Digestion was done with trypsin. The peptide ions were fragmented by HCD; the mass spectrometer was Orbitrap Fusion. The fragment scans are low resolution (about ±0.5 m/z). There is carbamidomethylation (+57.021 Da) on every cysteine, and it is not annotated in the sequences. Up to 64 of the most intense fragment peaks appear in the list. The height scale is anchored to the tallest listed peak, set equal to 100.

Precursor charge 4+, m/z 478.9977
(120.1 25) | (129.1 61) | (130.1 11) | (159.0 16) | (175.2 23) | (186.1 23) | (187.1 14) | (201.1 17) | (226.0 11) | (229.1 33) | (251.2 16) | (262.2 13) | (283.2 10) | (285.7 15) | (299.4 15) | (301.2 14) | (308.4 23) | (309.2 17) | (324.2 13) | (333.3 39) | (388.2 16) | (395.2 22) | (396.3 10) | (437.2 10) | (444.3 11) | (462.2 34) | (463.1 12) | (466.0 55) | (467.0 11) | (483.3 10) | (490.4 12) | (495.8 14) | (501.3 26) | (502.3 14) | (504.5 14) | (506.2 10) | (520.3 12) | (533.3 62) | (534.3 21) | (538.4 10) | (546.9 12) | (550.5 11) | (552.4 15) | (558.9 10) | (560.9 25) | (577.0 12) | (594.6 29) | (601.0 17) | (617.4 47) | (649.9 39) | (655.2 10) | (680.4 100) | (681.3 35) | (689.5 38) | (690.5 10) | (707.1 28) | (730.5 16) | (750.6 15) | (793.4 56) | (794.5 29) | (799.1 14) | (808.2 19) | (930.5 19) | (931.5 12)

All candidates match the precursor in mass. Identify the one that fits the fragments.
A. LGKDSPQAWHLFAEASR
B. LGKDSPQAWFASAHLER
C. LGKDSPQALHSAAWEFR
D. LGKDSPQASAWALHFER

A
Matched fragment ions of the b and y series: 23 for A, 16 for B, 14 for C and 13 for D.

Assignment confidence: 99%
Matched peaks:
* 120.1 = Imm-F
* 159.0 = Imm-W
* 175.2 = y1
* 251.2 = b5(2+)
* 262.2 = y2
* 333.3 = y3
* 462.2 = y4
* 463.1 = y4 iso1
* 466.0 = y8(2+)
* 483.3 = b5-18 or b9-18(2+)
* 501.3 = b5
* 533.3 = y5
* 534.3 = y5 iso1
* 558.9 = y9(2+)
* 560.9 = b10(2+)
* 617.4 = b11(2+)
* 680.4 = y6
* 681.3 = y6 iso1
* 707.1 = y12(2+)
* 750.6 = y13(2+)
* 793.4 = y7
* 794.5 = y7 iso1
* 808.2 = y14(2+)
* 930.5 = y8
* 931.5 = y8 iso1